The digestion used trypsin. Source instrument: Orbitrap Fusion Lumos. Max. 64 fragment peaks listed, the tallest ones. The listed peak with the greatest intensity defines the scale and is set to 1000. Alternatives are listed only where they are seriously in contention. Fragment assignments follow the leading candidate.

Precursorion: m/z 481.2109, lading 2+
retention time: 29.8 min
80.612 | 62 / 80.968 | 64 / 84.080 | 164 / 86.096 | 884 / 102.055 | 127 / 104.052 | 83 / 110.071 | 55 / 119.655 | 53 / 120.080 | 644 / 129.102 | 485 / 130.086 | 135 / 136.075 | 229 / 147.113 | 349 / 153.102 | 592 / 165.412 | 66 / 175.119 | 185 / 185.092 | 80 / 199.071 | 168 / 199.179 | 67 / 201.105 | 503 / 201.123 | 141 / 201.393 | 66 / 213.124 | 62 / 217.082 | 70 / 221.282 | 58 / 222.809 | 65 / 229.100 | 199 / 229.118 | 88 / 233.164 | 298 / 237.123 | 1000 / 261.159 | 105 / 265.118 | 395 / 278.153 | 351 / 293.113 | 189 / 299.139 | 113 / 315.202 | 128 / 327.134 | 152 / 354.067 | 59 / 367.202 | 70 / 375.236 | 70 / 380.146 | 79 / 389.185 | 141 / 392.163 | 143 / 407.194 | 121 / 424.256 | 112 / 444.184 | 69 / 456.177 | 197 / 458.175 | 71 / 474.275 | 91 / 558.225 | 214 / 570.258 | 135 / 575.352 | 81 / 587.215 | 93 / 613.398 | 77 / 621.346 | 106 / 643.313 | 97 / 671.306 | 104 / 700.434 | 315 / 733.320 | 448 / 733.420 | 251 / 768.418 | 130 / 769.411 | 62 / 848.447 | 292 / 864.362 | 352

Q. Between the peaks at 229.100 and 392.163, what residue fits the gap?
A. A residue mass of 163.063, that of tyrosine (Y), matches the observed gap of 163.063.

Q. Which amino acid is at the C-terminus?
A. Lysine, i.e. K.

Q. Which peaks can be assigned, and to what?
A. y1 +K at 147.113, y2 +M at 278.153, y3 +E at 407.194, y4 +Y at 570.258, y5 +Y at 733.320, y6 +M at 864.362, b2 +PM at 229.100, b3 +Y at 392.163, y1-H2O at 129.102, y1-NH3 at 130.086, y3-H2O at 389.185, a2 at 201.105, internal-YYE at 456.177, internal-MYY at 458.175, internal-MYYE at 587.215, immonium K-NH3 at 84.080, immonium E at 102.055, immonium M at 104.052, immonium Y at 136.075

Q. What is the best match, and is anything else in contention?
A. PMYYEMK [almost certain, 99%]

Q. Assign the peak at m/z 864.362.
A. m/z 864.362 represents y6, namely the last 6 residues (MYYEMK), charge 1+.